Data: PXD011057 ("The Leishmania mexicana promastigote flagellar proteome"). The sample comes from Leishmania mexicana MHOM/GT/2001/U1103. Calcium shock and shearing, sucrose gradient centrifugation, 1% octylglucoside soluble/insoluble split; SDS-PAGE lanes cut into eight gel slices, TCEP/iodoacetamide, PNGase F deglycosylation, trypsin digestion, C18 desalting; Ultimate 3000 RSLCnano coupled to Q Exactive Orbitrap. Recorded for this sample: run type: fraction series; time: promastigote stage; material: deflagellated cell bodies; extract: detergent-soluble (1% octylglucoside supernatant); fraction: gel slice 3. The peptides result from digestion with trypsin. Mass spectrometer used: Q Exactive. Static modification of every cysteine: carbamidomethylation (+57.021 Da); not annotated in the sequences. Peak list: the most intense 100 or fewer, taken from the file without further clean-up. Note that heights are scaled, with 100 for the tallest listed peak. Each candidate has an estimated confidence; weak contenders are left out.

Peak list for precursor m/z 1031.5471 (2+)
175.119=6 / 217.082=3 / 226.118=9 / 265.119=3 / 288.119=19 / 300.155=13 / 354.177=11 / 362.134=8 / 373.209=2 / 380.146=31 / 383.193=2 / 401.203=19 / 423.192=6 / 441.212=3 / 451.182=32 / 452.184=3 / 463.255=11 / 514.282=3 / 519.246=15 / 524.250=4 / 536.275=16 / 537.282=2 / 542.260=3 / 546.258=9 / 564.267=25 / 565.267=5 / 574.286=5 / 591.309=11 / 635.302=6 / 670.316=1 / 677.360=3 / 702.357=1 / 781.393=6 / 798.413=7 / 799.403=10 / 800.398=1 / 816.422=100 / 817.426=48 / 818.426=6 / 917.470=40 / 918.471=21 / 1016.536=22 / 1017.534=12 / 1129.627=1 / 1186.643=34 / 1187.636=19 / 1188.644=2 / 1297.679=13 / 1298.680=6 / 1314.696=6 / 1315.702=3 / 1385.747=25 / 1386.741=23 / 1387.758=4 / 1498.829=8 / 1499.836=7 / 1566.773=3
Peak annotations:
m/z 463.26: y4
m/z 591.31: y5 +Q
m/z 816.42: y7 +PQ
m/z 917.47: y8 +T
m/z 1016.54: y9 +V
m/z 1129.63: y10 +I
m/z 1186.64: y11 +G
m/z 1314.70: y12 +Q
m/z 1385.75: y13 +A
m/z 1498.83: y14 +I
m/z 265.12: b2 +YT
m/z 380.15: b3 +D
m/z 451.18: b4 +A
m/z 564.27: b5 +L
m/z 677.36: b6 +I
m/z 574.29: y5-NH3
m/z 798.41: y7-H2O
m/z 799.40: y7-NH3
m/z 1297.68: y12-NH3
m/z 362.13: b3-H2O
m/z 546.26: b5-H2O
m/z 536.28: a5
m/z 217.08: int. TD
m/z 226.12: int. PQ
m/z 288.12: int. TDA
m/z 300.16: int. DAL
m/z 354.18: int. PQQ
m/z 401.20: int. TDAL
m/z 441.21: int. PQQS
m/z 542.26: int. PQQST
m/z 670.32: int. PQQSTQ
m/z 452.18: b4 M+1
m/z 537.28: a5 M+1
m/z 565.27: b5 M+1
m/z 817.43: y7 M+1
m/z 818.43: y7 M+2
m/z 918.47: y8 M+1
m/z 1017.53: y9 M+1
m/z 1298.68: y12-NH3 M+1
m/z 1315.70: y12 M+1
m/z 1386.74: y13 M+1
m/z 1499.84: y14 M+1
Proposed sequence: YTDALIAQGIVTPQQSTQK - 0.99
Elemental formula: C90H148N24O31; Calculated mass: 2061.0742 Da; Explained intensity: 89%; Bond coverage: 13 of 18; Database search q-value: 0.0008; From protein: oxoglutarate dehydrogenase (succinyl-transferring) (LMXM_36_3470, E9ATC6); Neutral mass: 2061.080 Da; Order taken from the database: Y1-T2, P13-Q14, S16-K19